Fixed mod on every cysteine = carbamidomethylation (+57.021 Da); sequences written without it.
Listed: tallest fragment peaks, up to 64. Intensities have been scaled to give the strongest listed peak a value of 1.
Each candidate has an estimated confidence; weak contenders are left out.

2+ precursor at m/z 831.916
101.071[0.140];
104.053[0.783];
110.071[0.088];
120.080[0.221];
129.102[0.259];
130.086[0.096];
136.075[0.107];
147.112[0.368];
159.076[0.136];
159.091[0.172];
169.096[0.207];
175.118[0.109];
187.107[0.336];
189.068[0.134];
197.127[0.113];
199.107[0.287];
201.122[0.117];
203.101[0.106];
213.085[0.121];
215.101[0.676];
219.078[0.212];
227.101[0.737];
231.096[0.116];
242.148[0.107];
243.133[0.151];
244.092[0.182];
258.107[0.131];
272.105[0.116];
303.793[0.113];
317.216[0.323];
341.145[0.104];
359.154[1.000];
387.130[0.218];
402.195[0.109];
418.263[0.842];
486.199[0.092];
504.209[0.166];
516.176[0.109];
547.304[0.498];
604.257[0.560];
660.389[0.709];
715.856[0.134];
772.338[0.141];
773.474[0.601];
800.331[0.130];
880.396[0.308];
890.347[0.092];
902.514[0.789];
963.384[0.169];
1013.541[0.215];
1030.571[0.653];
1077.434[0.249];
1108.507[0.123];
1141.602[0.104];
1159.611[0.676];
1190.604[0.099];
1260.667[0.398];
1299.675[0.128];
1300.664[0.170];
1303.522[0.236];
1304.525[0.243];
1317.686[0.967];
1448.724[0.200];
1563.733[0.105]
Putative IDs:
* VDMGTEQEILETGIK - 99%
Modifications: none
Elemental formula: C70H119N17O27S
Calculated mass: 1661.8182 Da
Share of listed intensity explained: 69%
Backbone bonds with an ion: 13 of 14
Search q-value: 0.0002
From protein: ATP synthase subunit beta (LOC116305101, A0A6P8IV21)
Location: 202-216
Specificity: one end was not made by the enzyme
What each peak is:
101.071[0.140] <immonium Q>;
104.053[0.783] <immonium M>;
110.071[0.088] <?>;
120.080[0.221] <?>;
129.102[0.259] <y1-H2O>;
130.086[0.096] <y1-NH3>;
136.075[0.107] <?>;
147.112[0.368] <y1>;
159.076[0.136] <internal GT>;
159.091[0.172] <?>;
169.096[0.207] <?>;
175.118[0.109] <?>;
187.107[0.336] <a2>;
189.068[0.134] <internal MG>;
197.127[0.113] <?>;
199.107[0.287] <?>;
201.122[0.117] <?>;
203.101[0.106] <internal TE-CO>;
213.085[0.121] <internal TE-H2O>;
215.101[0.676] <b2>;
219.078[0.212] <?>;
227.101[0.737] <?>;
231.096[0.116] <internal TE>;
242.148[0.107] <?>;
243.133[0.151] <internal EI>;
244.092[0.182] <?>;
258.107[0.131] <internal EQ>;
272.105[0.116] <?>;
303.793[0.113] <?>;
317.216[0.323] <y3>;
341.145[0.104] <internal TEQ-H2O>;
359.154[1.000] <internal TEQ>;
387.130[0.218] <?>;
402.195[0.109] <?>;
418.263[0.842] <y4>;
486.199[0.092] <b5-H2O>;
504.209[0.166] <b5>;
516.176[0.109] <?>;
547.304[0.498] <y5>;
604.257[0.560] <?>;
660.389[0.709] <y6>;
715.856[0.134] <y13-H2O++>;
772.338[0.141] <?>;
773.474[0.601] <y7>;
800.331[0.130] <?>;
880.396[0.308] <?>;
890.347[0.092] <b8>;
902.514[0.789] <y8>;
963.384[0.169] <?>;
1013.541[0.215] <y9-NH3>;
1030.571[0.653] <y9>;
1077.434[0.249] <?>;
1108.507[0.123] <?>;
1141.602[0.104] <y10-H2O>;
1159.611[0.676] <y10>;
1190.604[0.099] <?>;
1260.667[0.398] <y11>;
1299.675[0.128] <y12-H2O>;
1300.664[0.170] <y12-NH3>;
1303.522[0.236] <?>;
1304.525[0.243] <?>;
1317.686[0.967] <y12>;
1448.724[0.200] <y13>;
1563.733[0.105] <y14>

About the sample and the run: The sample material stems from Actinia fragacea. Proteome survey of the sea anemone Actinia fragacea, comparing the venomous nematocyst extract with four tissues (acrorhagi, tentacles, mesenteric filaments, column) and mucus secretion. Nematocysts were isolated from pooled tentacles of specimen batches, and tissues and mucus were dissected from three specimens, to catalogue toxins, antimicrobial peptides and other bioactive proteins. Experimental condition: extract: SDT buffer protein extract, trypsin digest. The sample was digested using trypsin. Mass spectrometer used: Q Exactive HF.